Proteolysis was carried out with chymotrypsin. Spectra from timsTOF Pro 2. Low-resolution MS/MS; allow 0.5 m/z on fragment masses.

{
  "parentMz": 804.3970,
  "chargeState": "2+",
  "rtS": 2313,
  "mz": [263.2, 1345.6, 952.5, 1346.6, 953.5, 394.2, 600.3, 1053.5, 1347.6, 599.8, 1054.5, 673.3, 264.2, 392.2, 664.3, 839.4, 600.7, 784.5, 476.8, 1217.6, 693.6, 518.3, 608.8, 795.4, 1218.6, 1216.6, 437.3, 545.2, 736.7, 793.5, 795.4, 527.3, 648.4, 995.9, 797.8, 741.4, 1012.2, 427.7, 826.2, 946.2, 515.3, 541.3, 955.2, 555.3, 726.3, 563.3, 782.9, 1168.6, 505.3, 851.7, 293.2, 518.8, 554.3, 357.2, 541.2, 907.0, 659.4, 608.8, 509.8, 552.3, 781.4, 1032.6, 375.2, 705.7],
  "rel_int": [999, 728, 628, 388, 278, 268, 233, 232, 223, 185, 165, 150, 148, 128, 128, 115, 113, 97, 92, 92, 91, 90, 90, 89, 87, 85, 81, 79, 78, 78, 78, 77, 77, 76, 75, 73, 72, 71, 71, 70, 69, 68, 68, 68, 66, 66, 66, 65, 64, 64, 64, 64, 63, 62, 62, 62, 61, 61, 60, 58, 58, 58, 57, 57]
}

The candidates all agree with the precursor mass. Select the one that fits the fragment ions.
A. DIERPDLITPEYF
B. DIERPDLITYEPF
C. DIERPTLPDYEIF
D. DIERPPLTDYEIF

B

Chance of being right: 99%
Marked peaks: {"263.2": "y2", "1345.6": "b11", "952.5": "b8", "1346.6": "b11 iso1", "953.5": "b8 iso1", "1053.5": "b9", "1054.5": "b9 iso1", "673.3": "b11^2", "392.2": "y3", "839.4": "b7", "476.8": "b8^2", "608.8": "b10^2", "795.4": "parent-18^2", "1216.6": "b10", "555.3": "y4", "726.3": "b6"}